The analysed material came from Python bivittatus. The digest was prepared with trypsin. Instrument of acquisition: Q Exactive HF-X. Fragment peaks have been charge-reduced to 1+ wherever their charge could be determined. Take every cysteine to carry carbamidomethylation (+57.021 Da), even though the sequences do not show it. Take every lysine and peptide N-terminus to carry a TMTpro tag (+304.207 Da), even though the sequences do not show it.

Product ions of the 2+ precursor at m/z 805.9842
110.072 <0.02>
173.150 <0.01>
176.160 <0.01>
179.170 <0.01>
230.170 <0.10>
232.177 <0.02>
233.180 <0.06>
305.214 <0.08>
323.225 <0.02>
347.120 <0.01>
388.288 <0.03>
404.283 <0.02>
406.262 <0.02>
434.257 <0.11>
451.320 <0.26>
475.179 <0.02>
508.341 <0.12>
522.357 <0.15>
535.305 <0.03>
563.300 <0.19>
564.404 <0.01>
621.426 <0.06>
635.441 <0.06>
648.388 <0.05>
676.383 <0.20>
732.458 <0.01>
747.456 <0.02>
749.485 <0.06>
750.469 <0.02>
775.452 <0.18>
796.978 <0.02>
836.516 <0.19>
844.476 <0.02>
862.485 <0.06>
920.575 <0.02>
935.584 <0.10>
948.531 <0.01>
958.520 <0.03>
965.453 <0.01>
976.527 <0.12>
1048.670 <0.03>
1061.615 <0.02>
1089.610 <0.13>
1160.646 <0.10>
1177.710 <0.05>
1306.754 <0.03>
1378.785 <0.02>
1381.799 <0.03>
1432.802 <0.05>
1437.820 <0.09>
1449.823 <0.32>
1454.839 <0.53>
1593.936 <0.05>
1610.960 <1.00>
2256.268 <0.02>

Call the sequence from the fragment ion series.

The 2+ precursor at m/z 805.9842 corresponds to a neutral mass of 1609.954 Da.

y ions read from the C-terminal end; the starting point is water plus a proton (19.018):
y1 451.320: +432.302 = K(+304.21)
y2 522.357: +71.037 = A
y3 635.441: +113.084 = L/I
y4 749.485: +114.044 = N
y5 836.516: +87.031 = S
y6 935.584: +99.068 = V
y7 1048.670: +113.086 = L/I
y8 1177.710: +129.040 = E
Between the last y ion and the whole peptide (MH+): 433.25 = E with the terminal +304.21

b ladder as read from the N-terminus, with a proton (1.007) as the base:
b1 434.257: +433.250 = E with the terminal +304.21
b2 563.300: +129.043 = E
b3 676.383: +113.083 = L/I
b4 775.452: +99.069 = V
b5 862.485: +87.033 = S
b6 976.527: +114.042 = N
b7 1089.610: +113.083 = L/I
b8 1160.646: +71.036 = A
The gap from the last b ion to the whole peptide (MH+, less water) is 432.30, which corresponds to K(+304.21)

The peptide assignment is EEIVSNLAK, for which the calculated mass is 1609.954 Da. The mass differences alone cannot distinguish L from I.

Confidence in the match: 0.99
Explained peaks: 451.32 y1+, 522.36 y2+, 635.44 y3+, 749.49 y4+, 836.52 y5+, 935.58 y6+, 1048.67 y7+, 1177.71 y8+, 434.26 b1+, 563.30 b2+, 676.38 b3+, 775.45 b4+, 862.49 b5+, 976.53 b6+, 1089.61 b7+, 1160.65 b8+, 732.46 y4-NH3+, 844.48 b5-H2O+, 958.52 b6-H2O+, 406.26 a1+, 535.31 a2+, 648.39 a3+, 747.46 a4+, 948.53 a6+, 1061.62 a7+, 796.98 prec-H2O++, 1610.96 prec+, 305.21 cleaved tag